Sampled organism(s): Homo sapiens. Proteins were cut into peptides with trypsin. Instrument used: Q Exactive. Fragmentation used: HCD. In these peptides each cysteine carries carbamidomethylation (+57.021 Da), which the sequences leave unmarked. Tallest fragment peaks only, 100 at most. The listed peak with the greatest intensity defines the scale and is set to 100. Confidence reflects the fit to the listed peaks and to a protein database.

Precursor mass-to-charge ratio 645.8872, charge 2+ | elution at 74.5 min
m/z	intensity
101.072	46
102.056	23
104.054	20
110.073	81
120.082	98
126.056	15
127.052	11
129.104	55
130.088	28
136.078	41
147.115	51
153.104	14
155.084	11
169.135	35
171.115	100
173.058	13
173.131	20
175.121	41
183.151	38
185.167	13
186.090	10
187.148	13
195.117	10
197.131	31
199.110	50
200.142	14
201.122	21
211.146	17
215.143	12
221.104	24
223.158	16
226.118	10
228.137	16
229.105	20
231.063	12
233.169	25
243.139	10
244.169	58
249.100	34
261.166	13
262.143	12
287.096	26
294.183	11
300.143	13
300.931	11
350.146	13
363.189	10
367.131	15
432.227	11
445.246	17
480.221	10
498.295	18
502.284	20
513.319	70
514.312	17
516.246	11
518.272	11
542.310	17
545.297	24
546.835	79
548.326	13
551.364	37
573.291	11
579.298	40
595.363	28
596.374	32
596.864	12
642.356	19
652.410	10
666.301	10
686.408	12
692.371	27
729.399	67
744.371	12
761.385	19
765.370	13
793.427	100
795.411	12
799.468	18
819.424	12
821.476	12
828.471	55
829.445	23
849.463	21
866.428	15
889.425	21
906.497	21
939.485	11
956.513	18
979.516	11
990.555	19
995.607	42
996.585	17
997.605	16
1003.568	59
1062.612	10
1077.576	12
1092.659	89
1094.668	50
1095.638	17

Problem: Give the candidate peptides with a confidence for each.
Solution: TPPPVFTPPLPK
Chance of being right: 99%
Competing matches: none found

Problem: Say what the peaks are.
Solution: 171.12: a2 | 120.08: F immonium | 1092.66: y10 | 546.84: y10(2+) | 244.17: y2 | 129.10: y1-H2O | 147.12: y1 | 199.11: b2 | 995.61: y9 | 551.36: y5 | 595.36: y11(2+) | 130.09: y1-NH3 | 294.18: internal-PPV | 652.41: y6

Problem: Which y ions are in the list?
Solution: y1, y2, y5, y6, y9, y10 and y11.

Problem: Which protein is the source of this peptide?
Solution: Zinc finger CCHC domain-containing protein 8 (ZCCHC8, Q6NZY4), residues 479 to 490.